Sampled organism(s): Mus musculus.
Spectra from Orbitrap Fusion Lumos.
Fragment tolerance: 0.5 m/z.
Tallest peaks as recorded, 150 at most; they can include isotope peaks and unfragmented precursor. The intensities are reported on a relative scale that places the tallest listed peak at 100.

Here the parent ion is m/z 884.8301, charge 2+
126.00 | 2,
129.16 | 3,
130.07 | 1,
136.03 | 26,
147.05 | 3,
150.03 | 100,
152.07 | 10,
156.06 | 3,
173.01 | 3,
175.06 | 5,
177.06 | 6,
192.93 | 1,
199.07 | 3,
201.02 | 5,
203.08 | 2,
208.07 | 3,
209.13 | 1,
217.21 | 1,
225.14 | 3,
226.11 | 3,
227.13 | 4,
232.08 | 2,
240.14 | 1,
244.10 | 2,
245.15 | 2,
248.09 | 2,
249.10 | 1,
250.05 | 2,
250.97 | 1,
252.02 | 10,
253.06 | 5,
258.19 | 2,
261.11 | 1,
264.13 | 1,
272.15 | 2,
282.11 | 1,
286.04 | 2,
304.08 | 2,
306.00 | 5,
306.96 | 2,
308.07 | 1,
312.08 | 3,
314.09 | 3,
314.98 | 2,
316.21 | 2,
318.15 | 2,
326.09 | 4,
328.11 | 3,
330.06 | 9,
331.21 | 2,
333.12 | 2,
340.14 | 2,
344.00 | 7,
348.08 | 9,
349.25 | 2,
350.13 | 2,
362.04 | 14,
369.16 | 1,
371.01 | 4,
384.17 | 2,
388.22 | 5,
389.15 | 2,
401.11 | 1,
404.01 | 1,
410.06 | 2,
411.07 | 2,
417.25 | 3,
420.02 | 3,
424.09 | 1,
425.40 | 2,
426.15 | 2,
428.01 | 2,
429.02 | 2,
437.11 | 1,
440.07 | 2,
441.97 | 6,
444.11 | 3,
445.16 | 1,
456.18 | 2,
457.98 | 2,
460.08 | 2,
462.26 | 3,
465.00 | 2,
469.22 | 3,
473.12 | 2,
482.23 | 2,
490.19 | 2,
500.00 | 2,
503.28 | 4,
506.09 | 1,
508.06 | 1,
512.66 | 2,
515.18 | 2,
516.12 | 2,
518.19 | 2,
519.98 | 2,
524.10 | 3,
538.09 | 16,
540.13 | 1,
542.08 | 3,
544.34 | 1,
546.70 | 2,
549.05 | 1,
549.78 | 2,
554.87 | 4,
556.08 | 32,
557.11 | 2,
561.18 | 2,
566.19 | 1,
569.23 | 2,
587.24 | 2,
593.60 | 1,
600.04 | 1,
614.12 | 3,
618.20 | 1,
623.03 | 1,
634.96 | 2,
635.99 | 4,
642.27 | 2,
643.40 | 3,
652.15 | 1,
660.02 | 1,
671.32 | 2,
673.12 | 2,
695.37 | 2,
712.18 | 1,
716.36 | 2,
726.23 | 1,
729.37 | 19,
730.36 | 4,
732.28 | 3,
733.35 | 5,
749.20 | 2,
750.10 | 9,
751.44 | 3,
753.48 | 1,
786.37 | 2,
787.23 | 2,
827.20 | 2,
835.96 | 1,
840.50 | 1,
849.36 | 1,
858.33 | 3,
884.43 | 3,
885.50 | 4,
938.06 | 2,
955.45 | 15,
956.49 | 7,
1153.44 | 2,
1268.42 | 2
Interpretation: no peptide assigned
Measured neutral mass: 1767.646 Da